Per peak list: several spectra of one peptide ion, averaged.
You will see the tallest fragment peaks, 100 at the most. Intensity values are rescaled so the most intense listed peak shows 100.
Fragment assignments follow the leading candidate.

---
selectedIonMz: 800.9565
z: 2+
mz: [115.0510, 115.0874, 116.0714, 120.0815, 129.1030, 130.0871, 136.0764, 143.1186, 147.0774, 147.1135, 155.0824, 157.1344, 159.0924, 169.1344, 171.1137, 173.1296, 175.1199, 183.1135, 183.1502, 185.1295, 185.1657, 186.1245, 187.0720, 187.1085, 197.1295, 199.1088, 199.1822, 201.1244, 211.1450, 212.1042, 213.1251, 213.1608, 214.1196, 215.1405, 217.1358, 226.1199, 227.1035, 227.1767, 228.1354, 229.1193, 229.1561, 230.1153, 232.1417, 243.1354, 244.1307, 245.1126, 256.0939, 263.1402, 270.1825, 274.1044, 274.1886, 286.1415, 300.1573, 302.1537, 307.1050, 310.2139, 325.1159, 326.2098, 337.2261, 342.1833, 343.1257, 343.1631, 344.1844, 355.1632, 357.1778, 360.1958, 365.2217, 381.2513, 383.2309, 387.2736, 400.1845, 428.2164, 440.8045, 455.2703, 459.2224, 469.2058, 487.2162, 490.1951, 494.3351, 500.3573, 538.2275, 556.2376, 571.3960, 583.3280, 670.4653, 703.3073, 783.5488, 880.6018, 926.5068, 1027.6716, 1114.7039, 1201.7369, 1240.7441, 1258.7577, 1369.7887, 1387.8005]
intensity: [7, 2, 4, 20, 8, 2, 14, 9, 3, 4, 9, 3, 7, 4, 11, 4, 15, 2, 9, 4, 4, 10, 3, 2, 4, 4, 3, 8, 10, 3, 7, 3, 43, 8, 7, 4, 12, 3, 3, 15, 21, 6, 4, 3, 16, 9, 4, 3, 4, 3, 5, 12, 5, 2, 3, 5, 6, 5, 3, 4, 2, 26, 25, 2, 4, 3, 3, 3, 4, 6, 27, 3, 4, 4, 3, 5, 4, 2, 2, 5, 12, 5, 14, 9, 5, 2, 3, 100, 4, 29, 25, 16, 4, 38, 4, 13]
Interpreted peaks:
mz,ion
175.1199,y1 +R
274.1886,y2 +V
387.2736,y3 +L
500.3573,y4 +L
571.3960,y5 +A
670.4653,y6 +V
783.5488,y7 +L
880.6018,y8 +P
440.8045,y8 2+
1027.6716,y9 +F
1114.7039,y10 +S
1201.7369,y11 +S
1258.7577,y12 +G
1387.8005,y13 +E
115.0510,b1 +[+43.0058]-A
214.1196,b2 +V
343.1631,b3 +E
400.1845,b4 +G
487.2162,b5 +S
1240.7441,y12-H2O
1369.7887,y13-H2O
469.2058,b5-H2O
556.2376,b6-H2O
703.3073,b7-H2O
186.1245,a2
459.2224,a5
143.1186,internal VA-CO
157.1344,internal AL-CO
171.1137,internal VA
183.1502,internal PL-CO
185.1295,internal AL
185.1657,internal LV-CO
187.0720,internal EG
199.1822,internal LL-CO
201.1244,internal VE-CO
211.1450,internal PL
213.1608,internal LV
227.1767,internal LL
229.1193,internal VE
256.0939,internal EGS-H2O
274.1044,internal EGS
286.1415,internal VEG
310.2139,internal PLV
381.2513,internal PLVA
494.3351,internal PLVAL
120.0815,imm F
Candidate: [+43.0058]-AVEGSSFPLVALLVR
Conf.: very strong, 99%
Formula: C73H121N19O21; Calculated mass: 1599.8984 Da

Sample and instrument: The sample was taken from Escherichia coli. These are HCD spectra.